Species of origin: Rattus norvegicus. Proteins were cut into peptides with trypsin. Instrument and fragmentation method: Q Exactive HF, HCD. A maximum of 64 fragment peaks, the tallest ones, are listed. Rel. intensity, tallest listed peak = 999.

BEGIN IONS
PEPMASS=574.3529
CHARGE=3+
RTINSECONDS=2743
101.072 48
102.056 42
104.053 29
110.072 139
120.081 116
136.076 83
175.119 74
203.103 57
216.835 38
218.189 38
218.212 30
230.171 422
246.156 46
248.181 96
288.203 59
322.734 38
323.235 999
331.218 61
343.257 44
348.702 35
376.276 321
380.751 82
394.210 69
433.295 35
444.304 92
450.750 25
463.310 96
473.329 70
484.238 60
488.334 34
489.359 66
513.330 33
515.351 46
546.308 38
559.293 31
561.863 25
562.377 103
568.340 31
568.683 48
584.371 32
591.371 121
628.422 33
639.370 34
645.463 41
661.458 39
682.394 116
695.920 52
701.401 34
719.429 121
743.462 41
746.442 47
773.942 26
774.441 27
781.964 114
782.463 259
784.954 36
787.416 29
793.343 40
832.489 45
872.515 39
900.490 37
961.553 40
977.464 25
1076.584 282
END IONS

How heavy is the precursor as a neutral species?
First m/z − 1.00728, then × 3: 1720.037 Da.

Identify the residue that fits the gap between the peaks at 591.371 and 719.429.
Gap 128.058: glutamine (Q), residue mass 128.059.

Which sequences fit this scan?
[+229.1629]-TLFQLEDLRK[+229.1629] (99%)

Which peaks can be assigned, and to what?
376.28 is y1+ | 645.46 is y3+ | 323.24 is y3++ | 380.75 is y4++ | 639.37 is y8++ | 695.92 is y9++ | 331.22 is b1+ | 444.30 is b2+ | 591.37 is b3+ | 719.43 is b4+ | 961.55 is b6+ | 1076.58 is b7+ | 515.35 is y2-NH3+ | 743.46 is y4-NH3+ | 101.07 is immonium Q | 102.06 is immonium E | 120.08 is immonium F | 230.17 is intact tag